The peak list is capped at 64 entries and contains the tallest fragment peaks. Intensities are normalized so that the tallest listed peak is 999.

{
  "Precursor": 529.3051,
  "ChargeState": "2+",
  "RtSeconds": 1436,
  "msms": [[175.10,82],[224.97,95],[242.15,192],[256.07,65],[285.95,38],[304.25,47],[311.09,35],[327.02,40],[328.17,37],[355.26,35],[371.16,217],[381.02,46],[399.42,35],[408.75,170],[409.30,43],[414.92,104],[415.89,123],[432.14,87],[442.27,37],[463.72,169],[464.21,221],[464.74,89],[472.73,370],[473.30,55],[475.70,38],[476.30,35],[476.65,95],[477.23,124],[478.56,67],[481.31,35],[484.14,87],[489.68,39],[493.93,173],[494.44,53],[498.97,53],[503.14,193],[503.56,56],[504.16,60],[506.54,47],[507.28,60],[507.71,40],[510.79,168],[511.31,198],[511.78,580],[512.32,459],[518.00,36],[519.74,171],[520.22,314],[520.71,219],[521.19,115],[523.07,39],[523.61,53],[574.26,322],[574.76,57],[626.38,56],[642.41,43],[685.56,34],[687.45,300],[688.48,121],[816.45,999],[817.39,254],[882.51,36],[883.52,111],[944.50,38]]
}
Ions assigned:
y1 +R 175.10
y2 +E 304.25
y3 +K 432.14
y4 +A 503.14
y5 +A 574.26
y6 +L 687.45
y7 +E 816.45
y7++ 408.75
y8 +Q 944.50
y8++ 472.73
b2 +IQ 242.15
b3 +E 371.16
b4 +L 484.14
b6 +AA 626.38
b8 +KE 883.52
y8-H2O++ 463.72
b2-NH3 224.97
precursor-H2O++ 520.22
y6 M+1 688.48
y7 M+1 817.39
Likeliest peptide: IQELAAKER 99%
Calculated monoisotopic mass: 1056.5928 Da
Mass error: +2.7 ppm
Intensity explained: 50%
Bonds covered: 8 of 8
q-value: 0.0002
Measured neutral mass: 1056.596 Da
Stretches of unproven order: none

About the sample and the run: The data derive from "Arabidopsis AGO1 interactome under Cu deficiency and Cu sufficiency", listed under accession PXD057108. Sample: Arabidopsis thaliana. The sample: strain: Col-0; material: seedlings; time: 12 days growth; extract: Strep-Tactin affinity purification of TST-AGO1 complexes. The proteins underwent trypsin digestion. The measurements used Orbitrap Fusion as the mass spectrometer and CID for fragmentation. Low-resolution MS/MS; allow 0.5 m/z on fragment masses.